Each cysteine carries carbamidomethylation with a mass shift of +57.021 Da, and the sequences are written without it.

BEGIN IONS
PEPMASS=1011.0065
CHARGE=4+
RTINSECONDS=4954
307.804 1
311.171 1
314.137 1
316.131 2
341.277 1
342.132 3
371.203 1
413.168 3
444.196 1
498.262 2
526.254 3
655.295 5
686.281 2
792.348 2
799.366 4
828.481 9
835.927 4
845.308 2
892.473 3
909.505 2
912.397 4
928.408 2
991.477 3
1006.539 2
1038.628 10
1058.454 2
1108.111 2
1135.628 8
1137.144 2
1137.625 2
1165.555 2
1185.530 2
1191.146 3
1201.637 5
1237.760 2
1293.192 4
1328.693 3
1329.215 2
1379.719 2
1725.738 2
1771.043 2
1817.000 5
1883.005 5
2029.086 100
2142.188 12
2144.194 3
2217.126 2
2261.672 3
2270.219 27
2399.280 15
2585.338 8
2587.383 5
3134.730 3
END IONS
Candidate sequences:
  WSPEDAIEEQVTAWEGAIPDTFGHHAKPIPGSVELVK | 90%
Elemental formula: C184H274N46O57; Calculated mass: 4039.9956 Da; Cleavages seen: 13 of 36; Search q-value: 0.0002; From protein: Glycerol-1-phosphatase (RHR2, Q5A7M9); Residues: 65-101; Taxon: Candida albicans; Measured neutral mass: 4039.997 Da
Ions assigned:
- 2029.086: y19
- 2270.219: y22
- 2399.280: y23
- 2142.188: y20
- 1038.628: y10
- 828.481: y8
- 1135.628: y22^2
- 2585.338: y24
- 1817.000: y17
- 655.295: int. PEDAIE
- 1293.192: y24^2
- 799.366: b7
- 342.132: int. PED
- 413.168: int. PEDA
- 1328.693: y25^2
- 526.254: int. PEDAI
- 1191.146: y23-H2O^2
- 1237.760: y12
- 686.281: b6
- 1006.539: y19-NH3^2
- 928.408: b8
- 316.131: int. WE
- 314.137: int. SPE

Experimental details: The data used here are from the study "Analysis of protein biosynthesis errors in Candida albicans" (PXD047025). The sample derives from Candida albicans. The sample: strain: T0; genotype: wild type; material: cells; medium: YPD; time: exponential phase (OD 1.0-1.5). enzyme=trypsin. Tandem mass spectra were obtained on Q Exactive.